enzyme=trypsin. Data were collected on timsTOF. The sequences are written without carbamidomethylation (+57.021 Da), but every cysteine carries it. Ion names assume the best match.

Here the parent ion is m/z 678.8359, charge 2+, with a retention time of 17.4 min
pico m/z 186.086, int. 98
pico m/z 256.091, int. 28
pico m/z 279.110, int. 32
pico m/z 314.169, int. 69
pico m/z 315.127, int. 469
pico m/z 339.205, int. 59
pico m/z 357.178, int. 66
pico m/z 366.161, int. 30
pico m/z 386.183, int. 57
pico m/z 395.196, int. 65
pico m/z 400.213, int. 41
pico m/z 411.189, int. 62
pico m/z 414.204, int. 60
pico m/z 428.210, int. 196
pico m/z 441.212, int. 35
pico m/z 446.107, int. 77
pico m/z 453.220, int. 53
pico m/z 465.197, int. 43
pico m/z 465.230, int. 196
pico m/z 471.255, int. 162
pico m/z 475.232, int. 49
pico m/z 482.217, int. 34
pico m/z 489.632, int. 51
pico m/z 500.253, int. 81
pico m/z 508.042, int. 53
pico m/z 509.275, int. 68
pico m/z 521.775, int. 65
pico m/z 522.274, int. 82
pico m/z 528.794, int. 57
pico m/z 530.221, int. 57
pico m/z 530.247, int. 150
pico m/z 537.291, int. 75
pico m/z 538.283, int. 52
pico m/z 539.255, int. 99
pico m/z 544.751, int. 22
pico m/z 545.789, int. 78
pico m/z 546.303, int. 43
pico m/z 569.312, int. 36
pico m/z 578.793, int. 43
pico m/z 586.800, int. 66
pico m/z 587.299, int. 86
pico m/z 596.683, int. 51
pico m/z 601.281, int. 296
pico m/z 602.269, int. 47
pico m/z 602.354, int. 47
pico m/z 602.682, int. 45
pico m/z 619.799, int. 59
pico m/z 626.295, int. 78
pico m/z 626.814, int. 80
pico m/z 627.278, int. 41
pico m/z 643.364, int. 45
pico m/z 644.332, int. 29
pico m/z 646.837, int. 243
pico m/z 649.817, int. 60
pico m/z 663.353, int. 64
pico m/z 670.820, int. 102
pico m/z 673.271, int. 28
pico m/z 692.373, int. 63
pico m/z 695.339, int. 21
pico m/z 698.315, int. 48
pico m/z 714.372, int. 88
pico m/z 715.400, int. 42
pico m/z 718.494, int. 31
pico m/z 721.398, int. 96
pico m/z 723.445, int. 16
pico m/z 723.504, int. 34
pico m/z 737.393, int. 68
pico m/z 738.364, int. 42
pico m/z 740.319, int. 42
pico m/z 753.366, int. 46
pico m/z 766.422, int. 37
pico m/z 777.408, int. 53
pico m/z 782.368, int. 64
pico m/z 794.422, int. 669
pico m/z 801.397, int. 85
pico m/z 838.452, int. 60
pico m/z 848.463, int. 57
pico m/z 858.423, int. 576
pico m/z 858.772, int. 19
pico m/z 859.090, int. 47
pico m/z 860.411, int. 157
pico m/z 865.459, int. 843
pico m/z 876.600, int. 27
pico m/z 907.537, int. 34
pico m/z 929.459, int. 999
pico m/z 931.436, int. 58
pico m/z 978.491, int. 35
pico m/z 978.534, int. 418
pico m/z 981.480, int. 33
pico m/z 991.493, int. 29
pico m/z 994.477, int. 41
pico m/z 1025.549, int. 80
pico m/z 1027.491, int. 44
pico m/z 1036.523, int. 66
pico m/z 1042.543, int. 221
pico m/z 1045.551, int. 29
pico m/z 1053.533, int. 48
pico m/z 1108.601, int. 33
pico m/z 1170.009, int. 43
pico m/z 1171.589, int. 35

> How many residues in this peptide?
13 residues.

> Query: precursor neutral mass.
First m/z − 1.00728, then × 2: 1355.657 Da.

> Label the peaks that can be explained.
530.247 -> y4+, 601.281 -> y5+, 714.372 -> y6+, 801.397 -> y7+, 858.423 -> y8+, 929.459 -> y9+, 465.230 -> y9++, 1042.543 -> y10+, 521.775 -> y10++, 1171.589 -> y11+, 186.086 -> b2+, 315.127 -> b3+, 428.210 -> b4+, 794.422 -> y8-CH4SO+, 865.459 -> y9-CH4SO+, 411.189 -> b4-NH3+, 482.217 -> b5-NH3+, 738.364 -> b8-H2O+, 400.213 -> a4+, 646.837 -> parent-CH4SO++, 314.169 -> int. AEI, 522.274 -> y10++ 13C

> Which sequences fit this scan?
#1 NAEIAGSIAAHM(ox)R	near certain

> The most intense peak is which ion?
At m/z 929.459: y9+, corresponding to the last 9 residues (AGSIAAHMR), charge 1+.

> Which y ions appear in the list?
y4, y5, y6, y7, y8, y9, y10 and y11.